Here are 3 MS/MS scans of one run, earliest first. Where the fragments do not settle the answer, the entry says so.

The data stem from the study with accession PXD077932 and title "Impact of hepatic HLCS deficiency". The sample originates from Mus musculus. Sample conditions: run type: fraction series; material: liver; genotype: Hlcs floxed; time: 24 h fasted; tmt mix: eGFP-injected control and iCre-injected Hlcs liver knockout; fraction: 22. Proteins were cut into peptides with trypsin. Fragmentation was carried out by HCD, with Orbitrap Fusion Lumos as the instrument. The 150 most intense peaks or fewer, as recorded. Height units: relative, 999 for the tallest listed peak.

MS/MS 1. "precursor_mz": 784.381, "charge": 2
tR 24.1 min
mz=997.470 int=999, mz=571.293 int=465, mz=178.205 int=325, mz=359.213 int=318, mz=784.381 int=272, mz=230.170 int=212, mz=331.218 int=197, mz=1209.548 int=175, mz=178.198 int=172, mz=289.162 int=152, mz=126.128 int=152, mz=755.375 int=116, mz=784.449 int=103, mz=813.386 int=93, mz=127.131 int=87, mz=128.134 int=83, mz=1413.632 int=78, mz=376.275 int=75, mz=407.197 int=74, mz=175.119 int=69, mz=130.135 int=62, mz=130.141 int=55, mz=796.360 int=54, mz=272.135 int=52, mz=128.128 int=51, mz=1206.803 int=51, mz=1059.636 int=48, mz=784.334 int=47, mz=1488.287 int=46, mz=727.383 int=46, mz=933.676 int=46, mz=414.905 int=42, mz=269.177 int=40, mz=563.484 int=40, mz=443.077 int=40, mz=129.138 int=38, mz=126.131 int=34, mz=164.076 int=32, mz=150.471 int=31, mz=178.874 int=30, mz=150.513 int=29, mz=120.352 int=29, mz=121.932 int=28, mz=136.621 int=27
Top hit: [TMT6plex]-EPDPSPPSQDNR
Conf.: 0.90
Annotation: y9 997.47, b3 571.29, b1 359.21, precursor^2 784.38, whole tag 230.17, a1 331.22, y11 1209.55, y2 289.16, reporter 126.13, b5 755.38, y7 813.39, reporter 127.13, reporter 128.13, y7^2 407.20, y1 175.12, reporter 130.14, reporter 130.14, y7-NH3 796.36, y2-NH3 272.14, reporter 128.13, a5 727.38, reporter 129.14, reporter 126.13

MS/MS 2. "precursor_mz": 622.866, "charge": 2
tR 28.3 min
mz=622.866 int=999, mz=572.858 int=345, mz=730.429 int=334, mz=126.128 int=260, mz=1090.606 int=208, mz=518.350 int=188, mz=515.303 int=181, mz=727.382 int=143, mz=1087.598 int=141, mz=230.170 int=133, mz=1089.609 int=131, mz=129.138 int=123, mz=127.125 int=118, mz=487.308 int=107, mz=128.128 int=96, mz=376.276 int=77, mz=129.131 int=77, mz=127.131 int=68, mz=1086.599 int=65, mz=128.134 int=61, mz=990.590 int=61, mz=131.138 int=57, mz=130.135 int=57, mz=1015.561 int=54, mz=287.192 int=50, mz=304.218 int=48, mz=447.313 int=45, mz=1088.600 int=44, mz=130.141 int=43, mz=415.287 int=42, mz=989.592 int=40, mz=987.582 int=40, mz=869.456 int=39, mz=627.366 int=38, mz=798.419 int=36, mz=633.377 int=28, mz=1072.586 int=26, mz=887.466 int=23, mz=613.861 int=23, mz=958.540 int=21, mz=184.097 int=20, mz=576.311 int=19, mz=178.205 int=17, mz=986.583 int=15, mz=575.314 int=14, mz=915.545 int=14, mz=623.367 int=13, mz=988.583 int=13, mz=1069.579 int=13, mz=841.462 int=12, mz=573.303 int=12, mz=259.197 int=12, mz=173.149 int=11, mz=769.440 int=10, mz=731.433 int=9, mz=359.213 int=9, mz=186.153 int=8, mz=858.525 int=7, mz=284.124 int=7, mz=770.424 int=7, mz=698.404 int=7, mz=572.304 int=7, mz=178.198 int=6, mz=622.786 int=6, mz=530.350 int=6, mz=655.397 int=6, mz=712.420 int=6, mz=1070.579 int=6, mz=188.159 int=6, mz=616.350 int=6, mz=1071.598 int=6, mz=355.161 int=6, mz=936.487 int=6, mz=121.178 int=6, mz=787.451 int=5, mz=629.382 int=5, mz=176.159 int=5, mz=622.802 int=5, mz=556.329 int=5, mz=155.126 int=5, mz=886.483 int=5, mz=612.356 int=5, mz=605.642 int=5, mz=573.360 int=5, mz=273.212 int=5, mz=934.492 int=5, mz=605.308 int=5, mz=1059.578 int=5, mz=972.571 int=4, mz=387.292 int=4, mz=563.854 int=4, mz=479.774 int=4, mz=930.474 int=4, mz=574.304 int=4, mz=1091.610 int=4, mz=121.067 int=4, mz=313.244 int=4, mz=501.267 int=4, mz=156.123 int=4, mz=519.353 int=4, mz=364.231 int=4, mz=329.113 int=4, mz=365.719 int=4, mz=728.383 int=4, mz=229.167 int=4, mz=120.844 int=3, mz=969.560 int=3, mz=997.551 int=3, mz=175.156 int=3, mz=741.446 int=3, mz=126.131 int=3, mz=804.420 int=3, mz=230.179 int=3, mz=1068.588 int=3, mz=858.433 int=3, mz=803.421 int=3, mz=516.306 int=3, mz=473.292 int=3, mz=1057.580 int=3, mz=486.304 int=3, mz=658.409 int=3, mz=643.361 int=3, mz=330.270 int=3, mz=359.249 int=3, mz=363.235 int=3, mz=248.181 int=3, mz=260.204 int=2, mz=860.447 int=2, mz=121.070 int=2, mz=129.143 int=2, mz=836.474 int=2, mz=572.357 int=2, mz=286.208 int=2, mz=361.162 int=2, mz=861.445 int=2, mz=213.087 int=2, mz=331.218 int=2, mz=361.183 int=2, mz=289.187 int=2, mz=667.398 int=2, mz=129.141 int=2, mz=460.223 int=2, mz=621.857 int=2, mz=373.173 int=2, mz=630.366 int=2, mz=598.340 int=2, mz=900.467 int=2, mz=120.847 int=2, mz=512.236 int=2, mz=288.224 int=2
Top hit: not identified

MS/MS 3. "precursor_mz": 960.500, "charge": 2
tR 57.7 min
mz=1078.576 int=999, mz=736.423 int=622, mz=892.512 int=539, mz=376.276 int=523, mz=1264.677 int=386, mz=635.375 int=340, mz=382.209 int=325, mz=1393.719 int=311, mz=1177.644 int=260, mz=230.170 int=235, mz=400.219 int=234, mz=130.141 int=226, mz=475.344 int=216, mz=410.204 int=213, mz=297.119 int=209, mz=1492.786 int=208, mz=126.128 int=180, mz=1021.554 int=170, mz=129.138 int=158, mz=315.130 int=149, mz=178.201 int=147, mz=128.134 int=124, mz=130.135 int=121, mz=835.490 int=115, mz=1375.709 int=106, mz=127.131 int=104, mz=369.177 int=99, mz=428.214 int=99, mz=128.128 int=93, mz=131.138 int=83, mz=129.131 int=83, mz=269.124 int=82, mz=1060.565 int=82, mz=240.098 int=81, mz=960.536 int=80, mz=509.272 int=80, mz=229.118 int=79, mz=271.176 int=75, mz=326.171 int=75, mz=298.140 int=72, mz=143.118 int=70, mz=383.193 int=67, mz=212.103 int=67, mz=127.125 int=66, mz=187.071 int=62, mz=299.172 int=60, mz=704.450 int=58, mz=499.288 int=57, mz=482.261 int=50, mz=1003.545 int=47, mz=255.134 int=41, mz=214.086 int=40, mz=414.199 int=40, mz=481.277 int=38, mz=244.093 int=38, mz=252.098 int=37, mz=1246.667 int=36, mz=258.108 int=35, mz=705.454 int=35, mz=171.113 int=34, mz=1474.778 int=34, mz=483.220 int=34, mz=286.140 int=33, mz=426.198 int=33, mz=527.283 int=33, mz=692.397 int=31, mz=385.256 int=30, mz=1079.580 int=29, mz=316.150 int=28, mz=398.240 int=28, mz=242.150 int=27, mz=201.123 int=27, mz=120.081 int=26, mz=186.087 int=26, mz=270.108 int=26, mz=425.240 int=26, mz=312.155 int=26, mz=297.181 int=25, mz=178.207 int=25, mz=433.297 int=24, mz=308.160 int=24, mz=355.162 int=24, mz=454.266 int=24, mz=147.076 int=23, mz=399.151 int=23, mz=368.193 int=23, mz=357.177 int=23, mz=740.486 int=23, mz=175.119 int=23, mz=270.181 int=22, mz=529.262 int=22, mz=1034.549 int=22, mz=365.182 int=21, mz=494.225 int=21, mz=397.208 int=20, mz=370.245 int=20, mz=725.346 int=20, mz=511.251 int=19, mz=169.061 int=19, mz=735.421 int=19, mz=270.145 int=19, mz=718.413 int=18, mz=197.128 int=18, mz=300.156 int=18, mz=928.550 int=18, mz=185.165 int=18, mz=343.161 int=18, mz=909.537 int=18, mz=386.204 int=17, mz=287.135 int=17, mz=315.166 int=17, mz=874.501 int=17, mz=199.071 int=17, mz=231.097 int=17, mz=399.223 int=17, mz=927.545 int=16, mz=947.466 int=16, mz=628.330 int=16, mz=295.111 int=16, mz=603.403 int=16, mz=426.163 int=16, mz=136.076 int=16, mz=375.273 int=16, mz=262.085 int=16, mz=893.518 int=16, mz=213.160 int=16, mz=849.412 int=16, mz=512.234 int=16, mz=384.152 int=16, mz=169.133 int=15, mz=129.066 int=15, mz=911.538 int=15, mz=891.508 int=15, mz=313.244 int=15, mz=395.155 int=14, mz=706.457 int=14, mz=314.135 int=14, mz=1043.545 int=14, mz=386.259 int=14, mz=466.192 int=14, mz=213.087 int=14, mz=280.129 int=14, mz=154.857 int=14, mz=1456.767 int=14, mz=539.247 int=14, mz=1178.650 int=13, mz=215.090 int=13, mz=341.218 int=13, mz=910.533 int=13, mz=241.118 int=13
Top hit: unknown